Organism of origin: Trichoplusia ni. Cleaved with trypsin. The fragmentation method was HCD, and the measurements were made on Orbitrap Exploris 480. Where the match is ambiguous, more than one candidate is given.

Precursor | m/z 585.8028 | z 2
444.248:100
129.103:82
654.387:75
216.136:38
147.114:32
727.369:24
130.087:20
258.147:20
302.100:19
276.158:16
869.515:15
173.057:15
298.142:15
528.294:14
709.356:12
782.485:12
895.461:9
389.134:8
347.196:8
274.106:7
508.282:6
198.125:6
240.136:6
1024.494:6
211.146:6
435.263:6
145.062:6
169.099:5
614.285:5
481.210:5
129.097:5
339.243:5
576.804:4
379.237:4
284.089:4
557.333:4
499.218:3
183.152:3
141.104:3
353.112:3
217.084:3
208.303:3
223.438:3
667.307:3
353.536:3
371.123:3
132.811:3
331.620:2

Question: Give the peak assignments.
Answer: 147.11 (y1 +K) | 276.16 (y2 +E) | 347.20 (y3 +A) | 444.25 (y4 +P) | 557.33 (y5 +I) | 654.39 (y6 +P) | 782.49 (y7 +K) | 869.52 (y8 +S) | 435.26 (y8++) | 528.29 (y10++ +GE) | 173.06 (b2 +N(deam)G) | 302.10 (b3 +E) | 389.13 (b4 +S) | 614.29 (b6 +KP) | 727.37 (b7 +I) | 895.46 (b9 +PA) | 1024.49 (b10 +E) | 129.10 (y1-H2O) | 130.09 (y1-NH3) | 258.15 (y2-H2O) | 284.09 (b3-H2O) | 371.12 (b4-H2O) | 499.22 (b5-H2O) | 709.36 (b7-H2O) | 145.06 (a2) | 274.11 (a3) | 576.80 (precursor-H2O++) | 141.10 (internal PA-CO) | 169.10 (internal PA) | 183.15 (internal PI-CO) | 198.13 (internal SK-H2O) | 211.15 (internal PI) | 216.14 (internal SK) | 217.08 (internal ES) | 298.14 (internal PAE) | 339.24 (internal KPI) | 379.24 (internal PIPA) | 508.28 (internal PIPAE)

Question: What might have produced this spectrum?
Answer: N(deam)GESKPIPAEK (0.99)